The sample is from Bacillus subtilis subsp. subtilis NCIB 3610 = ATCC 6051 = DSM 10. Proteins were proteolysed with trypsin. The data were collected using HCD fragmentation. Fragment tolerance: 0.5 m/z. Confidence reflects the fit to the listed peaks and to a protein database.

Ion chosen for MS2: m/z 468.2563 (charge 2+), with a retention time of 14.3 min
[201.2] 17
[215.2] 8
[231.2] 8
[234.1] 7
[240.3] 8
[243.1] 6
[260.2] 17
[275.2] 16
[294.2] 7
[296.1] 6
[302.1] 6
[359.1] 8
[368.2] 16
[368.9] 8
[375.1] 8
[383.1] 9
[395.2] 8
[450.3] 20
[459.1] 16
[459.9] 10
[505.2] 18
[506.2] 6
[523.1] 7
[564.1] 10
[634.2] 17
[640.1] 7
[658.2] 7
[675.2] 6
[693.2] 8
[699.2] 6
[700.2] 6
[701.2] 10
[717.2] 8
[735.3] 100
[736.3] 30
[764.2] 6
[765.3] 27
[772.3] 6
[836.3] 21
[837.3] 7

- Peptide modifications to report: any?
  Modifications to report: none.

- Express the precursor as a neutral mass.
  Using (m/z − 1.00728) × 2, the mass is 934.498 Da.

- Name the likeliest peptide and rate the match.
  SITETEKK
Estimated confidence: confident, 99%

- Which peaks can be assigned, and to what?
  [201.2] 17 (b_2)
[215.2] 8 (?)
[231.2] 8 (?)
[234.1] 7 (?)
[240.3] 8 (?)
[243.1] 6 (?)
[260.2] 17 (?)
[275.2] 16 (y_2)
[294.2] 7 (?)
[296.1] 6 (?)
[302.1] 6 (b_3)
[359.1] 8 (?)
[368.2] 16 (y_6^2)
[368.9] 8 (?)
[375.1] 8 (?)
[383.1] 9 (?)
[395.2] 8 (?)
[450.3] 20 (?)
[459.1] 16 (parent-H2O^2)
[459.9] 10 (?)
[505.2] 18 (y_4)
[506.2] 6 (y_4 M+1)
[523.1] 7 (?)
[564.1] 10 (?)
[634.2] 17 (y_5)
[640.1] 7 (?)
[658.2] 7 (?)
[675.2] 6 (?)
[693.2] 8 (?)
[699.2] 6 (?)
[700.2] 6 (?)
[701.2] 10 (?)
[717.2] 8 (y_6-H2O)
[735.3] 100 (y_6)
[736.3] 30 (y_6 M+1)
[764.2] 6 (?)
[765.3] 27 (?)
[772.3] 6 (b_7-NH3)
[836.3] 21 (?)
[837.3] 7 (?)

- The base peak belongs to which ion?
  The annotation at m/z 735.3 is y_6, which stands for the last 6 residues (TETEKK), charge 1+.